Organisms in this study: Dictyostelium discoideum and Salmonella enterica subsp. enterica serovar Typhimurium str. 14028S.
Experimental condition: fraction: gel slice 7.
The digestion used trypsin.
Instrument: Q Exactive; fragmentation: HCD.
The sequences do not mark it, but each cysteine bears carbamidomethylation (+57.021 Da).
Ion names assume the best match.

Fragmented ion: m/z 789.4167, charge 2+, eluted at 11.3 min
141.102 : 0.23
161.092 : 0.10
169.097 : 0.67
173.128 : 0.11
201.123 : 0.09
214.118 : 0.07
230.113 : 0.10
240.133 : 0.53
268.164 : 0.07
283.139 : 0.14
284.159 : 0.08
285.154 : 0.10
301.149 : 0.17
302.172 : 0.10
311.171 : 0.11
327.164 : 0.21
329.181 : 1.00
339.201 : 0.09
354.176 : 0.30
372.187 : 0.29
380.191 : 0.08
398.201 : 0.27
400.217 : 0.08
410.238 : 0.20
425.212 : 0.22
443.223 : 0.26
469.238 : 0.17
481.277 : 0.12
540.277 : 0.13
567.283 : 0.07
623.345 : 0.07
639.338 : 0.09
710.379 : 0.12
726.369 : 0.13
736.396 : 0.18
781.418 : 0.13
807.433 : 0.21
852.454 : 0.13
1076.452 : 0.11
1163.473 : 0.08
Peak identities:
  161.092 y2+ +AA
  329.181 y4+ +PA
  400.217 y5+ +A
  726.369 y9+
  230.113 b3+ +SAA
  301.149 b4+ +A
  372.187 b5+ +A
  443.223 b6+ +A
  540.277 b7+ +P
  639.338 b8+ +V
  710.379 b9+ +A
  781.418 b10+ +A
  852.454 b11+ +A
  214.118 y3-H2O+
  311.171 y4-H2O+
  283.139 b4-H2O+
  354.176 b5-H2O+
  425.212 b6-H2O+
  141.102 int(AP-CO)
  169.097 int(AP)
  240.133 int(AAP)
  268.164 int(APV)
  285.154 int(AAAA)
  327.164 int(AAPS)
  339.201 int(AAPV)
  398.201 int(PSAAA)
  410.238 int(PVAAA)
Peptide: SAAAAAPVAAAPSAAAPAAA
Match confidence: almost certain, 99%
Chemical formula: C68H112N20O23
Theoretical neutral mass: 1576.8209 Da
Backbone bonds with an ion: 12 of 19
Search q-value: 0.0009
Taxon: Dictyostelium discoideum
Measured neutral mass: 1576.819 Da
Peptide ends: one end was not made by the enzyme
Residues the ladder does not order: S1-A3, P12-A15, P17-A18